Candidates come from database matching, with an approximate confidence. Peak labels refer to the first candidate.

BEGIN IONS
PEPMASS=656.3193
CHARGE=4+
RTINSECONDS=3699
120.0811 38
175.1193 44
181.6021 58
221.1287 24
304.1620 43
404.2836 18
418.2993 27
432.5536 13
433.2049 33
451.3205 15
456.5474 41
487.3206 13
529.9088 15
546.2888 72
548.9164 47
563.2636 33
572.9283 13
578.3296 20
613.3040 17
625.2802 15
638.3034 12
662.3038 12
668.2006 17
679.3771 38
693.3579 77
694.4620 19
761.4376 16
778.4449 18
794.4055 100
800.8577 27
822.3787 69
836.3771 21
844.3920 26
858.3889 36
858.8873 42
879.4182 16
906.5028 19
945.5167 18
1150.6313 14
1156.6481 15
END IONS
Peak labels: 175.1193 (y1 +R), 304.1620 (y2 +E), 433.2049 (y3 +E), 546.2888 (y4 +L), 693.3579 (y5 +F), 794.4055 (y6 +T), 858.8873 (y15²⁺), 418.2993 (b1 +[TMTpro]-I), 578.3296 (b2 +C[Carbamidomethyl]), 679.3771 (b3 +T), 778.4449 (b4 +V), 906.5028 (b5 +Q), 120.0811 (immonium F)
First choice: [TMTpro]-IC[Carbamidomethyl]TVQPNPDYGGAITFLEER and a calcium ion in place of two protons (+37.947 Da), position not fixed by the fragments
Confidence: probable
Taxon: Mus musculus; Observed mass: 2621.248 Da

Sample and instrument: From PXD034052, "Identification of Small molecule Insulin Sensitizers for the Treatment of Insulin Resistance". Sample from Mus musculus. Reduction, alkylation, SP3 cleanup, trypsin/Lys-C digestion, TMTpro-16plex labelling, pooling, basic pH reverse-phase fractionation (24 fractions, 12 analysed), stage-tip desalting, LC-MS/MS on Orbitrap Eclipse. Sample details: multiplex: pooled TMTpro-16plex channels of mixed experimental conditions. The peptides come from proteins digested with trypsin. Mass spectrometer Orbitrap Eclipse, fragmentation HCD.